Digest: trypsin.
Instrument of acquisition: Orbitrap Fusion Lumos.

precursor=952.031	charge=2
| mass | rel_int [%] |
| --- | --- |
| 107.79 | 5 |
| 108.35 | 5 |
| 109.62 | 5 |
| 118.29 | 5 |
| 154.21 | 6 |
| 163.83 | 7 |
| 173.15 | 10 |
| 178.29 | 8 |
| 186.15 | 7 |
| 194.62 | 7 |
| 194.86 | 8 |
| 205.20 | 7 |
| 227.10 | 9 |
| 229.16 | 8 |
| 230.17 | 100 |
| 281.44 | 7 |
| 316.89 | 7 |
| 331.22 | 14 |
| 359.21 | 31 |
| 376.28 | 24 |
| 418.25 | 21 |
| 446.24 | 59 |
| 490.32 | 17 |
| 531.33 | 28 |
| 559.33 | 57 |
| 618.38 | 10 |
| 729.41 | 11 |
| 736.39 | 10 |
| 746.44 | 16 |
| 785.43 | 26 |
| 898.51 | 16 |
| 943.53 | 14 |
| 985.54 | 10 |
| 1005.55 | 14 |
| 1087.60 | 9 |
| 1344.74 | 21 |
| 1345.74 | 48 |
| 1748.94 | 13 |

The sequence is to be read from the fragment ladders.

A neutral mass of 1902.047 Da follows from the precursor at m/z 952.031 with charge 2+.

y series, read from the C-terminus, starting from water plus a proton (19.018):
y1 376.28: +357.26 = K(+229.16)
y2 490.32: +114.04 = N
y3 618.38: +128.06 = Q
y4 746.44: +128.06 = Q
y ion 1005.55: +259.11 = a gap that may be C + R, or M + Q (this step gives no order)
y ion 1344.74: +339.19 = a gap (residues unknown)
Remaining mass between the last y ion and MH+: 558.31 = a gap (residues unknown)

The b ions, taken from the N-terminus, build up from a proton (1.007):
b1 359.21: +358.20 = E with the terminal +229.16
b2 446.24: +87.03 = S
b3 559.33: +113.09 = L/I
b5 785.43: +226.10 = a gap that may be E + P (this step gives no order)
b6 898.51: +113.08 = L/I
b7 985.54: +87.03 = S

From b 985.54, y 746.44 and the neutral mass: 172.08 = a gap that may be A + T (this step gives no order)

Partial sequence: [TMT6plex]-ESL[226.10]LS[172.08]QQNK[TMT6plex]. L is written for L/I.

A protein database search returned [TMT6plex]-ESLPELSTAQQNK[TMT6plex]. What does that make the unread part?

PE accounts for the 226.10 gap (calc. 226.095).
TA accounts for the 172.08 gap (calc. 172.085).
Its calculated mass is 1902.046 Da, and the precursor gives 1902.047.

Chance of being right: 0.99
Marked peaks: 227.10 -> PE internal, 230.17 -> tag ion, 331.22 -> a(1), 359.21 -> b(1), 376.28 -> y(1), 418.25 -> a(2), 446.24 -> b(2), 490.32 -> y(2), 531.33 -> a(3), 559.33 -> b(3), 618.38 -> y(3), 729.41 -> y(11)++, 746.44 -> y(4), 785.43 -> b(5), 898.51 -> b(6), 985.54 -> b(7), 1005.55 -> y(7), 1344.74 -> y(10)